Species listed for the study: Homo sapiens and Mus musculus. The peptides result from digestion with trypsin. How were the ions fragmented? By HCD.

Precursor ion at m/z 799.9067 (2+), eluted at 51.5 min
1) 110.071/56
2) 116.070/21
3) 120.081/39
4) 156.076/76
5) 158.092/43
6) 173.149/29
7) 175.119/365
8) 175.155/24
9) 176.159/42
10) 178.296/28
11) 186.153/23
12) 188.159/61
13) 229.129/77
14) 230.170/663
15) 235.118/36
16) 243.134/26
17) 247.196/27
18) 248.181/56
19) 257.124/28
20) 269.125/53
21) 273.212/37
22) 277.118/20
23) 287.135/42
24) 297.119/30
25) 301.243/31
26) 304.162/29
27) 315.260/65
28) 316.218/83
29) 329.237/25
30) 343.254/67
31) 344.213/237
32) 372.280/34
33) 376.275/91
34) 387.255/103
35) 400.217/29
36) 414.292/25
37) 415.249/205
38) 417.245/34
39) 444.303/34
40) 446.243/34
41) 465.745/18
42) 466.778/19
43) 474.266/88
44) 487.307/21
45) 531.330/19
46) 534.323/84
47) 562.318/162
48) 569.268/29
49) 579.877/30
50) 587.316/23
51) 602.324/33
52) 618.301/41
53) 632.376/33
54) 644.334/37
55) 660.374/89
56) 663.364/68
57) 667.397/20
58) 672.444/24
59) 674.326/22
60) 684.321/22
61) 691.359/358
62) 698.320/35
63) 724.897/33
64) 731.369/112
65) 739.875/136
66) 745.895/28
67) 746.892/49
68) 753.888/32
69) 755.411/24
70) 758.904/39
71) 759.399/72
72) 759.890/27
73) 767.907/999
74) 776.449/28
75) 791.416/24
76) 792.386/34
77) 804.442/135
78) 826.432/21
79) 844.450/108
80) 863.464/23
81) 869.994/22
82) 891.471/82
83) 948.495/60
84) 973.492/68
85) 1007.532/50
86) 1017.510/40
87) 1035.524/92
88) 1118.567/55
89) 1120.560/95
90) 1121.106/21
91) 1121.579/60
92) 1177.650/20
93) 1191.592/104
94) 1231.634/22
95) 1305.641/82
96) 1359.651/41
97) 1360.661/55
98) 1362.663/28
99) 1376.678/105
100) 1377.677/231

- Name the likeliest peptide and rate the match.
  (tmt)-NAFEISGSM(ox)IER 0.99

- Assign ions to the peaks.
  120.081: F immonium, 158.092: y1-NH3, 175.119: y1, 230.170: whole tag, 287.135: y2-NH3, 304.162: y2, 316.218: a1, 344.213: b1, 387.255: a2, 400.217: y3-NH3, 415.249: b2, 417.245: y3, 534.323: a3, 562.318: b3, 587.316: y5-CH4SO, 644.334: y6-CH4SO, 663.364: a4, 674.326: b4-NH3, 691.359: b4, 731.369: y7-CH4SO, 767.907: p-CH4SO 2+, 776.449: a5, 804.442: b5, 844.450: y8-CH4SO, 891.471: b6, 948.495: b7, 973.492: y9-CH4SO, 1007.532: a8, 1017.510: b8-H2O, 1035.524: b8, 1118.567: b9-CH4SO, 1120.560: y10-CH4SO, 1191.592: y11-CH4SO

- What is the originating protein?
  Rho guanine nucleotide exchange factor 7 (ARHGEF7, Q14155, Homo sapiens), residues 544 to 555 (shared; other genes: 1).

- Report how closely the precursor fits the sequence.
  Calc. m/z 799.9059, error +1.0 ppm.

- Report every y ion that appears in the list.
  y1, y2 and y3.

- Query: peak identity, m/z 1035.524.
  The ion observed at m/z 1035.524 is b8. It represents the first 8 residues (NAFEISGS), charge 1+.